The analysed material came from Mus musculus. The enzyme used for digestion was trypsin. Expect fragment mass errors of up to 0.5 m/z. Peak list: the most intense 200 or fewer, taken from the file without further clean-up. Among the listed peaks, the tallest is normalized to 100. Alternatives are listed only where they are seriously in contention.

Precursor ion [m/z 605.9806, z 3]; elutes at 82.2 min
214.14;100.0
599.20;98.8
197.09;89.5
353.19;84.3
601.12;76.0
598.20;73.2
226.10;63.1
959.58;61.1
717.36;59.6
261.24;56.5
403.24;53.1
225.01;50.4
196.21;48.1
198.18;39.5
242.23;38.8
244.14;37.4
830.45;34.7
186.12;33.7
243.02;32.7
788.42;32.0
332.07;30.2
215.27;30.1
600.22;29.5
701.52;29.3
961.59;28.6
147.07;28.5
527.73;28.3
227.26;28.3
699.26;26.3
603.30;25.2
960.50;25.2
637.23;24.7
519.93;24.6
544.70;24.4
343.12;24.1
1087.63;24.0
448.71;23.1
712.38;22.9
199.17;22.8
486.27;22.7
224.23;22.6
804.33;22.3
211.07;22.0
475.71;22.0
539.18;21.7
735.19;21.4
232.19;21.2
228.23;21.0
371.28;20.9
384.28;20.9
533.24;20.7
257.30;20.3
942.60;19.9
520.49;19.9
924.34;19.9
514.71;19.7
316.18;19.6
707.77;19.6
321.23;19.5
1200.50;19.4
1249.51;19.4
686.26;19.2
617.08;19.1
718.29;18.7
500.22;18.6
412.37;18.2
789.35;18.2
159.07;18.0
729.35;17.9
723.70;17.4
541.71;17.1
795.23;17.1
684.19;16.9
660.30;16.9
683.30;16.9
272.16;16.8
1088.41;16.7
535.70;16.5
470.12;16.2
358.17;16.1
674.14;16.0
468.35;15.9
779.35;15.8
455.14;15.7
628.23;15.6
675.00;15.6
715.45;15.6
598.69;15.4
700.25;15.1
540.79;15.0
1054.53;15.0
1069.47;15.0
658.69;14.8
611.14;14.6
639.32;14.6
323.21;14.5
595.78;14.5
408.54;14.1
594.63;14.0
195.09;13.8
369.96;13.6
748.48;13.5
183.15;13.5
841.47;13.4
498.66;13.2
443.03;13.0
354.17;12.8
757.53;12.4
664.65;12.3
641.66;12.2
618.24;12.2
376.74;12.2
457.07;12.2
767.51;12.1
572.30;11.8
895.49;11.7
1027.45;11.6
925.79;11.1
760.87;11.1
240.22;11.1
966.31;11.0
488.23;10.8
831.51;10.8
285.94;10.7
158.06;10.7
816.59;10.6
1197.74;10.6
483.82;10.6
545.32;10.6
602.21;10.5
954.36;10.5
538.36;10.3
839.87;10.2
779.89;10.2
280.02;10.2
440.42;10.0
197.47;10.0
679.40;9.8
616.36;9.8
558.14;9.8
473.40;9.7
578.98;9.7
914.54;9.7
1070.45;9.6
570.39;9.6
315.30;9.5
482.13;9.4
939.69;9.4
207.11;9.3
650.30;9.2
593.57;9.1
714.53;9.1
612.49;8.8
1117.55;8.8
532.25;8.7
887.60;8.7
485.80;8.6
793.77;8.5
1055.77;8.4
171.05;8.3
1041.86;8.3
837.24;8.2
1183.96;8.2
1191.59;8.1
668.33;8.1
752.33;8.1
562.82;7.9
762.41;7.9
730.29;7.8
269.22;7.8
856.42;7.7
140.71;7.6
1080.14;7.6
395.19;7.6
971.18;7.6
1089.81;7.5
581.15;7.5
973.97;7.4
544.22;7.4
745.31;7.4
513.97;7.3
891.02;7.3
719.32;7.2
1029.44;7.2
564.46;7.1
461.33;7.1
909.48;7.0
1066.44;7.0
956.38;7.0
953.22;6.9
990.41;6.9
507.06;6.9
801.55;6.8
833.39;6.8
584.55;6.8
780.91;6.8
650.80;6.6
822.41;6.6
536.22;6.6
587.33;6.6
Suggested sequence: QLQMDIKEINAEAANK - 0.99
Elemental formula: C76H130N22O27S
Monoisotopic mass: 1814.9196 Da
Precursor mass error: +0.2 ppm
Explained intensity: 23%
Backbone bonds with an ion: 12 of 15
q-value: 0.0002
Protein match: BPI fold-containing family B member 1 (Bpifb1, Q61114)
Precursor neutral mass: 1814.920 Da
Residues the ladder does not order: Q1-L2, Q3-D5
Fragment assignments: y1 +K (147.07), y2 +N (261.24), y3 +A (332.07), y4 +A (403.24), y5 +E (532.25), y6 +A (603.30), y7 +N (717.36), y8 +I (830.45), y9 +E (959.58), y10 +K (1087.63), y10++ (544.22), y11++ +I (601.12), b2 +QL (242.23), b5 +QMD (616.36), b6 +I (729.35), b3-NH3 (353.19), a2 (214.14), b5-H2O or b10-H2O++ (598.20), b3-NH3 iso1 (354.17), y7 iso1 (718.29), b6 iso1 (730.29), y8 iso1 (831.51), y9 iso1 (960.50)